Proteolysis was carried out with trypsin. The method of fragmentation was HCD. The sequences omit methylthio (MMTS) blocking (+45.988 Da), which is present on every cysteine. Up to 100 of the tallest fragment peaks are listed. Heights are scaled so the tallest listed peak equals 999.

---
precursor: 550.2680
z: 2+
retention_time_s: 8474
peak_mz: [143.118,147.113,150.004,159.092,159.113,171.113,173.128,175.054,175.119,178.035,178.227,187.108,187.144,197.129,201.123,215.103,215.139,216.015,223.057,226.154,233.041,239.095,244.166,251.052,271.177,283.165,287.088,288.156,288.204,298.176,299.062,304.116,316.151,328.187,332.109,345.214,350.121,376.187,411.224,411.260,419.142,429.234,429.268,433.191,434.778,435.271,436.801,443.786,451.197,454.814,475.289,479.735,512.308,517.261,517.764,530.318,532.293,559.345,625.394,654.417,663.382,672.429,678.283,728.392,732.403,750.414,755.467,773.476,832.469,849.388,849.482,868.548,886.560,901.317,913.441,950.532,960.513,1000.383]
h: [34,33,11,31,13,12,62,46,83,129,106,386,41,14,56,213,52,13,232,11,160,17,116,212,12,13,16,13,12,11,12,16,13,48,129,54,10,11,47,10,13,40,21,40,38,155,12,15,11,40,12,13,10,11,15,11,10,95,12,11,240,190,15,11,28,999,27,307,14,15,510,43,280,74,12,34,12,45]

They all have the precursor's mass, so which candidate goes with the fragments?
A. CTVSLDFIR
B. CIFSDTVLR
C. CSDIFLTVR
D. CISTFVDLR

A.

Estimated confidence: 0.99
Fragment annotation: y1 = 175.119; y2 = 288.204; y3 = 435.271; y5 = 663.382; y6 = 750.414; y7 = 849.482; y8 = 950.532; b2 = 251.052; b3 = 350.121; y2-NH3 = 271.177; y6-H2O = 732.403; b2-H2O = 233.041; b3-H2O = 332.109; b4-H2O = 419.142; a2 = 223.057; internal-VS-CO = 159.113; internal-TV-CO = 173.128; internal-VS = 187.108; internal-TV = 201.123; internal-TVS = 288.156; internal-SLD = 316.151; internal-LDF = 376.187
Another precursor seems to contribute: DVLTITLTPK [z=2] - y1 = 147.113; b2 = 215.103; y2 = 244.166; b3 = 328.187; y3 = 345.214; b4 = 429.234; y5 = 559.345; y6 = 672.429; y7 = 773.476; y8 = 886.560